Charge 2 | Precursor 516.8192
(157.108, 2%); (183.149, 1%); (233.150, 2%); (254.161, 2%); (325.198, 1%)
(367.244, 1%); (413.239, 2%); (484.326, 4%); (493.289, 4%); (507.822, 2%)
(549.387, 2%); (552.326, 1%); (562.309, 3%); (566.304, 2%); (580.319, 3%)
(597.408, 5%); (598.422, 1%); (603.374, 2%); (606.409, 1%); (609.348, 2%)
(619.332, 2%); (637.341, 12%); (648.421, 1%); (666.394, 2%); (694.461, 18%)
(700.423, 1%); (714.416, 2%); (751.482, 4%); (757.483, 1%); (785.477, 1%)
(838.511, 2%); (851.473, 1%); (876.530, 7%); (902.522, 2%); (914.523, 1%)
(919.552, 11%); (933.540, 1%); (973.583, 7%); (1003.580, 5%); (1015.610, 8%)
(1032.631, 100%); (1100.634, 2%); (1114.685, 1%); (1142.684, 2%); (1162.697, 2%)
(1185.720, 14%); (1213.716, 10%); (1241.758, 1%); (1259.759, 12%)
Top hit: LPRPRPPSL
Confidence in the match: 0.90
Modifications: none
Chemical formula: C47H81N15O11
Monoisotopic mass: 1031.6240 Da
Mass error: -0.1 ppm
Share of listed intensity explained: 45%
Backbone bonds with an ion: 3 of 8
Neutral mass: 1031.624 Da
Fragment matches: 183.149 is a2, 367.244 is b3, 413.239 is y4, 507.822 is prec-18(2+), 603.374 is b5-17, 666.394 is y6, 700.423 is b6-17, 902.522 is y8-17, 919.552 is y8, 1032.631 is prec

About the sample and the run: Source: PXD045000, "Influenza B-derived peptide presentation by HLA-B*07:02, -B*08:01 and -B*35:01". Material from Homo sapiens was analysed. Recorded for this sample: strain: C1R.B*07:02; material: B-lymphoblastoid cells; genotype: transfected with HLA-B*07:02; treatment: uninfected; extract: HLA class I peptides immunopurified with W6/32 antibody; fraction: pool 6. A protease was not used on the sample before the peptides were measured. Instrument | Q Exactive.